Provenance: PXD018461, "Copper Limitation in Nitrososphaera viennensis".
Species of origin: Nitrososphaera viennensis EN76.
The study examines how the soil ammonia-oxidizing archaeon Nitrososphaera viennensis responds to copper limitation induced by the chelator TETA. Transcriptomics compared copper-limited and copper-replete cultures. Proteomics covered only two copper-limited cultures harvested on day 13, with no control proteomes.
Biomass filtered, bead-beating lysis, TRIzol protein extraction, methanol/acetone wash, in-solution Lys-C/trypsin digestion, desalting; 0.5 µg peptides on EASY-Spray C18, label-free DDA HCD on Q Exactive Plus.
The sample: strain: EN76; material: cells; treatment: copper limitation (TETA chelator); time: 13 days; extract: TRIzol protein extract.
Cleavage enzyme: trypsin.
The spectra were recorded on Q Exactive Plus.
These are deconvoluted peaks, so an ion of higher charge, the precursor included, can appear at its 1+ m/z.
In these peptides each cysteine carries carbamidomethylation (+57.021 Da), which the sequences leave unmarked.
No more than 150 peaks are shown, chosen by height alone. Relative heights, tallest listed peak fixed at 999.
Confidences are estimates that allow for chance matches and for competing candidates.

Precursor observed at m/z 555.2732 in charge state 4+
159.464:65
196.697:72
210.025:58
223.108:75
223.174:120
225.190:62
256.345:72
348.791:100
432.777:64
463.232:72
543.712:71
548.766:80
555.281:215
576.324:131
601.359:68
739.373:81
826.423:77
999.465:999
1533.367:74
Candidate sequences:
1. ADEAHHIGPAPPAQSYLNMAK | fairly high
Modifications: none; Elemental formula: C97H148N28O30S; Theoretical neutral mass: 2217.0637 Da; Mass error: +0.0 ppm; Bond coverage: 6 of 20; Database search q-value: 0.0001; From protein: Acetyl-CoA/propionyl-CoA carboxylase, biotin carboxylation subunit (accC, A0A060HJZ9); Protein positions: 48-68; Species: Nitrososphaera viennensis
Peak assignments:
* 463.232 = y4
* 548.766 = b11++
* 576.324 = y5
* 739.373 = y6
* 826.423 = y7
* 999.465 = b10